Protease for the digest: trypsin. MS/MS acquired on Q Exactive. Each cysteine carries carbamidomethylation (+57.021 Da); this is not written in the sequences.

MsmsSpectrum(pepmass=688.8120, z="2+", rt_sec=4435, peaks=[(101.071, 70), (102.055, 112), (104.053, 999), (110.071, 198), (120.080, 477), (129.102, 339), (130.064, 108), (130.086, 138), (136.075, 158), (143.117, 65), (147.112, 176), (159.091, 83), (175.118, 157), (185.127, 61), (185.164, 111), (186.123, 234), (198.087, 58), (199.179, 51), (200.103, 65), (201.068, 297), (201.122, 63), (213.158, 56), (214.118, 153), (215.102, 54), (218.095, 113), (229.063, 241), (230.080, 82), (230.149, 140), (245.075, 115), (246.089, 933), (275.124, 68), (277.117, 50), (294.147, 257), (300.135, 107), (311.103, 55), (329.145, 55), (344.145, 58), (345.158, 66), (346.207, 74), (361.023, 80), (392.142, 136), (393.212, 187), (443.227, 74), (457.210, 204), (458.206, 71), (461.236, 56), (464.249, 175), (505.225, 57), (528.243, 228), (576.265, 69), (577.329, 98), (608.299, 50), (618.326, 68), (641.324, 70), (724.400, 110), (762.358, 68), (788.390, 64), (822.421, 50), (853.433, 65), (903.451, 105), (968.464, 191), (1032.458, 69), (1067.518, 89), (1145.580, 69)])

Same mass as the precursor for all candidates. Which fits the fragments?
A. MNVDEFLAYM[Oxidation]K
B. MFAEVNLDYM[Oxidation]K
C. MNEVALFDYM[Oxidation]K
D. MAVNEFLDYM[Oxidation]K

The answer is MNVDEFLAYM[Oxidation]K, option A.

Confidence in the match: very strong
Matched peaks:
mz,ion
102.055,Imm-E
104.053,Imm-M
120.080,Imm-F
129.102,y1-H2O
130.086,y1-NH3
136.075,Imm-Y
147.112,y1
185.127,int LA
186.123,int NV-CO
214.118,int NV
215.102,int VD
218.095,a2
229.063,b2-NH3
230.149,y2-CH4SO
245.075,int DE
246.089,b2
277.117,y2-NH3
294.147,y2
311.103,int YM[Oxidation]
329.145,int NVD
344.145,int VDE
345.158,b3
392.142,int DEF
393.212,y3-CH4SO
457.210,y3
461.236,int EFLA
464.249,y4-CH4SO
505.225,int DEFL
528.243,y4
577.329,y5-CH4SO
641.324,y5
724.400,y6-CH4SO
788.390,y6
968.464,y8-CH4SO
1032.458,y8